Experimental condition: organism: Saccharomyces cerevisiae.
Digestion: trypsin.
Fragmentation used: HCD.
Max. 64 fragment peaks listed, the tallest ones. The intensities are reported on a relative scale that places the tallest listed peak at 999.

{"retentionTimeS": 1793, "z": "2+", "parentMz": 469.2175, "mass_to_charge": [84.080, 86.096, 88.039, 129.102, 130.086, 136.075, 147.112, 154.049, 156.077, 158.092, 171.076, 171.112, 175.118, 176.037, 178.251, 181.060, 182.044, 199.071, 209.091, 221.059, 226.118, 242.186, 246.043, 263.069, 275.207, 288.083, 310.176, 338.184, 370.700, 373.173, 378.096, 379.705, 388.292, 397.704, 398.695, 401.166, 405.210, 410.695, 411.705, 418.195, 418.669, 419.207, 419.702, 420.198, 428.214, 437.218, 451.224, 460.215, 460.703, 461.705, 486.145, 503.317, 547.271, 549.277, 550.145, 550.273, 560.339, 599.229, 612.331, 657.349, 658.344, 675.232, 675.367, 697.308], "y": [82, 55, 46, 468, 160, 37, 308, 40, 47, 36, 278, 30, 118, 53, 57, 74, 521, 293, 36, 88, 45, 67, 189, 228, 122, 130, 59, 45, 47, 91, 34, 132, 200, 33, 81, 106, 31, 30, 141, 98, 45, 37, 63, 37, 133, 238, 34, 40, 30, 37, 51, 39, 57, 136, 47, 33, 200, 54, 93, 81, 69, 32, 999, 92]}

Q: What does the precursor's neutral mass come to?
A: 936.420 Da, which is the difference m/z − 1.00728 multiplied by 2.

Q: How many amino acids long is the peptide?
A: Residue count: 8.

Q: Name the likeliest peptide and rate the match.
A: DM(ox)N(deam)GDLKK
Confidence in the match: 99%

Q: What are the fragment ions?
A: 147.112 y1, 275.207 y2, 388.292 y3, 503.317 y4, 560.339 y5, 675.367 y6, 338.184 y6²⁺, 411.705 y7²⁺, 263.069 b2, 378.096 b3, 550.145 b5, 129.102 y1-H2O, 130.086 y1-NH3, 657.349 y6-H2O, 658.344 y6-NH3, 379.705 y7-CH4SO²⁺, 199.071 b2-CH4SO, 486.145 b5-CH4SO, 599.229 b6-CH4SO, 88.039 a1, 437.218 prec-CH4SO²⁺, 460.215 prec-H2O²⁺, 460.703 prec-NH3²⁺, 288.083 internal N(deam)GD, 401.166 internal N(deam)GDL, 84.080 K-NH3 immonium, 86.096 L/I immonium

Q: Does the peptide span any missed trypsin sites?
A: 1 missed: after K7.

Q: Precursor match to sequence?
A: The theoretical value, m/z 469.2184, yields a relative error of -1.9 ppm.